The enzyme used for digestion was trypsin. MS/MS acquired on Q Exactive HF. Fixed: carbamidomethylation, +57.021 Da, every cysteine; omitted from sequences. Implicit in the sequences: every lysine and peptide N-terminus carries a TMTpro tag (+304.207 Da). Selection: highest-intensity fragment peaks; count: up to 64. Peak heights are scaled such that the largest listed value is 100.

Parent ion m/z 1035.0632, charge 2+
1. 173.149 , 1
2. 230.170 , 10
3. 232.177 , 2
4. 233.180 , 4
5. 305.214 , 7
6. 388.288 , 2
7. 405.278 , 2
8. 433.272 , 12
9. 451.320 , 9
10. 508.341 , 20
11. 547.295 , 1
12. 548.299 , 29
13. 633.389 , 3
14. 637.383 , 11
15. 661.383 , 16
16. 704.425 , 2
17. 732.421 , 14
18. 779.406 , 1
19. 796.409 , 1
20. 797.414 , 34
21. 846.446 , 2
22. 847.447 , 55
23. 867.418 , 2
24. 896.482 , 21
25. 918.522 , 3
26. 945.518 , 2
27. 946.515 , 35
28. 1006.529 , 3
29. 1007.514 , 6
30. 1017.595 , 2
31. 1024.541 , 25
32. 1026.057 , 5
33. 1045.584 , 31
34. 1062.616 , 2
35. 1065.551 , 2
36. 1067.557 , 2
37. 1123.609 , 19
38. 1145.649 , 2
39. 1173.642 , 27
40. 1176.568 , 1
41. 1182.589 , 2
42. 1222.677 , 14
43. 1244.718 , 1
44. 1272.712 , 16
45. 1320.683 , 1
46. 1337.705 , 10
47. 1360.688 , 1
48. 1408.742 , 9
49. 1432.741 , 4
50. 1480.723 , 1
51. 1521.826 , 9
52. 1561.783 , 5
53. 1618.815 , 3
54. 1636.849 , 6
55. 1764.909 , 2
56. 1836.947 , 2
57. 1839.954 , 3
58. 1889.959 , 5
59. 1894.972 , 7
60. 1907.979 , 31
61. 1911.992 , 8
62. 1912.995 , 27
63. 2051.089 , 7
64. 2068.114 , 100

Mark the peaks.
451.320  y1 +K
508.341  y2 +G
637.383  y3 +E
797.414  y4 +C
896.482  y5 +V
1024.541  y6 +Q
1123.609  y7 +V
1222.677  y8 +V
1337.705  y9 +D
1408.742  y10 +A
1521.826  y11 +L
1636.849  y12 +D
433.272  b1 +Q
548.299  b2 +D
661.383  b3 +L
732.421  b4 +A
847.447  b5 +D
946.515  b6 +V
1045.584  b7 +V
1173.642  b8 +Q
1272.712  b9 +V
1432.741  b10 +C
1561.783  b11 +E
1618.815  b12 +G
779.406  y4-H2O
1006.529  y6-H2O
1007.514  y6-NH3
1320.683  y9-NH3
405.278  a1
633.389  a3
704.425  a4
918.522  a6
1017.595  a7
1145.649  a8
1244.718  a9
1026.057  precursor-H2O++
305.214  intact tag

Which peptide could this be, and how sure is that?
QDLADVVQVCEGK [0.99]

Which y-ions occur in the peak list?
y1, y2, y3, y4, y5, y6, y7, y8, y9, y10, y11 and y12.

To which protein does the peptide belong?
Cytoplasmic dynein 1 heavy chain 1 (Dync1h1, P38650), residues 4427 to 4439.

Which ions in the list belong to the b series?
b1, b2, b3, b4, b5, b6, b7, b8, b9, b10, b11 and b12.